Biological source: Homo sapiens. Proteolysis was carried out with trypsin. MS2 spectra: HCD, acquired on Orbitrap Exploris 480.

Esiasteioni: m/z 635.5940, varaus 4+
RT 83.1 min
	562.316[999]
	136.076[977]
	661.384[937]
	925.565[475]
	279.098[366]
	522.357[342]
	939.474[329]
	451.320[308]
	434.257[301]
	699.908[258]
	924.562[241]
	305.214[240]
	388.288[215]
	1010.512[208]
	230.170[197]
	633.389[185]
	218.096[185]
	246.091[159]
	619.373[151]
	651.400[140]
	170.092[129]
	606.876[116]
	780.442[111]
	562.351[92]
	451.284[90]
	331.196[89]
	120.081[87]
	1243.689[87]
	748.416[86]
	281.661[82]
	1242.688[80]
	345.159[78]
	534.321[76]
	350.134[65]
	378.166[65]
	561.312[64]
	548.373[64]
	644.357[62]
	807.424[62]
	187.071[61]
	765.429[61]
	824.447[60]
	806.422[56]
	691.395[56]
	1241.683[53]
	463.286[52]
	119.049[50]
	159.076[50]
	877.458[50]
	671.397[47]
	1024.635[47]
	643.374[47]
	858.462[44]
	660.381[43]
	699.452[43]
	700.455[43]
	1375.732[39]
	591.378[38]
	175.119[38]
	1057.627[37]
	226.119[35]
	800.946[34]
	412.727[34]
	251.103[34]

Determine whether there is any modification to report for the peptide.
Yes. The peptide carries the following: a TMTpro tag on the N-terminus, a TMTpro tag on K10 and a TMTpro tag on K14.

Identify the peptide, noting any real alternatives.
(tmtpro)-EQVYDAMGEK(tmtpro)EEAK(tmtpro) (high)

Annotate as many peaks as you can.
- y1, 451.320
- y2, 522.357
- y3, 651.400
- y4, 780.442
- y5^2, 606.876
- y6^2, 671.397
- y7^2, 699.908
- y8^2, 765.429
- y9^2, 800.946
- y10^2, 858.462
- b1, 434.257
- b2, 562.316
- b3, 661.384
- b4, 824.447
- b5, 939.474
- b6, 1010.512
- y7-NH3^2, 691.395
- b3-H2O, 643.374
- b3-NH3, 644.357
- b4-NH3, 807.424
- a2, 534.321
- a3, 633.389
- int(DA-CO), 159.076
- int(DA), 187.071
- int(YD-CO), 251.103
- int(YD), 279.098
- int(YDA), 350.134
- int(VYD), 378.166
- int(EK(tmtpro)), 562.351
- int(GEK(tmtpro)), 619.373
- int(GEK(tmtpro)E), 748.416
- Imm-Y, 136.076
- intact tag, 305.214

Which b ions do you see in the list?
b1, b2, b3, b4, b5 and b6.

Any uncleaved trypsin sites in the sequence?
The missed-cleavage count is 1, with no cut after K10.